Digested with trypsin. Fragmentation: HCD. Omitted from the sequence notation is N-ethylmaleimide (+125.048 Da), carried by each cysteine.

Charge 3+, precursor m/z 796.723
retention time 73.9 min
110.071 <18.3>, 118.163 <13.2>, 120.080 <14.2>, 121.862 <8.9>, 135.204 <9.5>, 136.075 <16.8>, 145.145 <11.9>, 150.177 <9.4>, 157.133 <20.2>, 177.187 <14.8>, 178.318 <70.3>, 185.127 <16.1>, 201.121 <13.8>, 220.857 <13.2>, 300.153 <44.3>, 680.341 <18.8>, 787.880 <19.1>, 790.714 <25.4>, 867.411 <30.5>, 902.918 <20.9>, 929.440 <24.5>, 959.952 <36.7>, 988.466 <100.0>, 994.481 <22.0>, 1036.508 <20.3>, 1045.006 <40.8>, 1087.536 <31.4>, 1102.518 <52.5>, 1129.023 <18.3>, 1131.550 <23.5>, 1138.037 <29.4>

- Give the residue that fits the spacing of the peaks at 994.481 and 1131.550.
  The match is histidine (H): gap 137.069, residue mass 137.059.

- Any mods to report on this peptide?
  No, none.

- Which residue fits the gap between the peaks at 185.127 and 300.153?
  gap=115.026; residue=aspartate (D); residue mass=115.027

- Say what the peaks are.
  994.481 [y8], 1131.550 [y9 +H], 680.341 [y11^2 +DL], 867.411 [y14^2 +SWT], 902.918 [y15^2 +A], 959.952 [y16^2 +N], 988.466 [y17^2 +G], 1045.006 [y18^2 +L], 1102.518 [y19^2 +D], 1138.037 [y20^2 +A], 185.127 [b2 +IA], 300.153 [b3 +D], 1036.508 [y18-17^2], 1129.023 [y20-18^2], 157.133 [a2], 790.714 [p-18^3], 110.071 [immonium H], 120.080 [immonium F]

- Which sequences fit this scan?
  1) IADLGNASWTDLHFTNDIQTR: very high, 99%

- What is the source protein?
  non-specific serine/threonine protein kinase (FGENESH: predicted gene_6.224, A0A0K3CJT3, Rhodotorula toruloides), residues 575 to 595 (not unique: other genes encoding it, 2).